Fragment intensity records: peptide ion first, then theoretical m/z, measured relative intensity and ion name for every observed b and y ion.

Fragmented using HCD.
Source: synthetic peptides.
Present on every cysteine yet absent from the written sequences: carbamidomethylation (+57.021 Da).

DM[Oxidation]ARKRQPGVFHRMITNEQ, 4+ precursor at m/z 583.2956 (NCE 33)
147.0764|999 = y1 / 276.1190|30 = y2 / 385.8732|10 = b10+++ / 387.7056|40 = b6++ / 451.7349|30 = b7++ / 528.7720|10 = b9++ / 532.6160|110 = b13+++ / 571.6265|10 = y14+++ / 576.2962|100 = b14+++ / 578.3062|80 = b10++
613.9909|140 = b15+++ / 614.3248|180 = y15+++ / 647.6735|230 = b16+++ / 651.8404|60 = b11++ / 666.3299|20 = y11++ / 685.6877|849 = b17+++ / 720.3699|120 = b12++ / 728.7020|669 = b18+++

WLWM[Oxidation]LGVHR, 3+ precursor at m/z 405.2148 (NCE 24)
156.5926|30 = y2++ / 175.1190|120 = y1 / 206.1268|10 = y3++ / 234.6375|40 = y4++ / 291.1795|60 = y5++ / 300.1707|230 = b2 / 312.1779|260 = y2 / 364.6972|250 = y6++ / 411.2463|190 = y3 / 457.7369|999 = y7++
468.2677|709 = y4 / 486.2500|20 = b3 / 514.2789|470 = y8++ / 520.2628|30 = b8++ / 581.3518|619 = y5 / 633.2853|80 = b4 / 728.3872|350 = y6 / 914.4665|10 = y7

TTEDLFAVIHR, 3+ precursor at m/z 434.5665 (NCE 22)
203.1026|290 = b2 / 213.1346|50 = y3++ / 262.6688|90 = y4++ / 298.1874|80 = y5++ / 312.1779|160 = y2 / 371.7216|90 = y6++ / 425.2619|410 = y3 / 428.2636|110 = y7++ / 447.1722|30 = b4 / 485.7771|190 = y8++
524.3303|260 = y4 / 550.2984|999 = y9++ / 560.2562|50 = b5 / 595.3674|310 = y5 / 600.8222|410 = y10++ / 707.3246|40 = b6 / 742.4359|130 = y6 / 778.3618|40 = b7 / 855.5200|20 = y7 / 970.5469|30 = y8

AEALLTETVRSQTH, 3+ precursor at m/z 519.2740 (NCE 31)
129.0659|20 = y2++ / 156.0768|799 = y1 / 201.0870|899 = b2 / 257.1244|100 = y2 / 272.1241|460 = b3 / 385.2082|80 = b4 / 414.7198|50 = y7++ / 472.2150|40 = y4 / 479.2411|130 = y8++ / 529.7649|699 = y9++
586.3069|999 = y10++ / 628.3162|80 = y5 / 642.8489|410 = y11++ / 678.3675|839 = y12++ / 727.3846|60 = y6 / 728.3825|110 = b7 / 742.8888|110 = y13++ / 828.4323|130 = y7 / 829.4302|30 = b8 / 957.4749|110 = y8
1058.5225|190 = y9 / 1171.6066|50 = y10

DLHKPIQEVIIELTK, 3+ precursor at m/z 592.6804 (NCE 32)
147.1128|210 = y1 / 229.1183|110 = b2 / 248.1605|360 = y2 / 296.1661|20 = b5++ / 302.1892|20 = y5++ / 352.7081|50 = b6++ / 358.7313|30 = y6++ / 361.2445|240 = y3 / 366.1772|310 = b3 / 416.7374|210 = b7++
481.2587|390 = b8++ / 490.2871|390 = y4 / 494.2722|200 = b4 / 530.7929|440 = b9++ / 587.3350|470 = b10++ / 591.3250|40 = b5 / 593.3581|210 = y10++ / 603.3712|809 = y5 / 641.8845|40 = y11++ / 643.8770|70 = b11++
704.4090|120 = b6 / 705.9319|280 = y12++ / 708.3983|100 = b12++ / 716.4553|999 = y6 / 764.9403|10 = b13++ / 774.4614|180 = y13++ / 815.5237|390 = y7 / 832.4676|90 = b7 / 944.5663|400 = y8 / 961.5101|120 = b8
1060.5786|80 = b9 / 1072.6249|80 = y9 / 1173.6626|40 = b10 / 1185.7089|20 = y10 / 1282.7617|180 = y11

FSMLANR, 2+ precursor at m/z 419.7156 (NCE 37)
175.1190|619 = y1 / 235.1077|240 = b2 / 289.1619|150 = y2 / 360.1990|679 = y3 / 473.2831|949 = y4 / 604.3235|869 = y5 / 691.3556|999 = y6

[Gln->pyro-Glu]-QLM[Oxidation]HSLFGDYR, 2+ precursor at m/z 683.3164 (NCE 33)
175.1190|70 = y1 / 338.1823|999 = y2 / 372.1588|70 = b3 / 453.2092|10 = y3 / 497.7407|90 = y8++ / 509.2177|70 = b4 / 510.2307|100 = y4 / 571.2584|10 = y9++ / 596.2497|80 = b5 / 657.2991|190 = y5
709.3338|30 = b6 / 770.3832|130 = y6 / 856.4022|20 = b7 / 857.4152|260 = y7 / 994.4741|60 = y8 / 1028.4506|50 = b9

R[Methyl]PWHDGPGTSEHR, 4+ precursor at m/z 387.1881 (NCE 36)
156.5926|140 = y2++ / 175.1190|679 = y1 / 268.1768|420 = b2 / 296.1612|180 = b4++ / 312.1779|809 = y2 / 353.6746|440 = b5++ / 382.1854|999 = b6++ / 392.1908|40 = y7++ / 430.7117|170 = b7++ / 441.2205|260 = y3
454.2561|200 = b3 / 459.2225|130 = b8++ / 528.2525|450 = y4 / 591.3150|120 = b4 / 629.3002|60 = y5 / 686.3217|320 = y6 / 706.3420|120 = b5 / 763.3634|290 = b6

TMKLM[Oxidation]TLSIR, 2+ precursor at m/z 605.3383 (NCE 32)
175.1190|180 = y1 / 233.0954|110 = b2 / 288.2030|30 = y2 / 361.1904|80 = b3 / 375.2350|130 = y3 / 474.2745|260 = b4 / 488.3191|90 = y4 / 489.2943|999 = y8++ / 554.8145|180 = y9++ / 589.3668|280 = y5
621.3099|40 = b5 / 722.3575|20 = b6 / 736.4022|470 = y6 / 835.4416|30 = b7 / 849.4863|569 = y7 / 977.5812|330 = y8

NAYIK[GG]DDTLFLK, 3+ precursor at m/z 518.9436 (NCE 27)
147.1128|320 = y1 / 186.0873|480 = b2 / 260.1969|260 = y2 / 349.1506|310 = b3 / 407.2653|370 = y3 / 462.2347|90 = b4 / 520.3494|290 = y4 / 547.2980|789 = y8++ / 603.8401|829 = y9++ / 621.3970|300 = y5
685.3718|999 = y10++ / 704.3726|70 = b5 / 720.8903|370 = y11++ / 736.4240|270 = y6 / 851.4509|629 = y7 / 1093.5887|450 = y8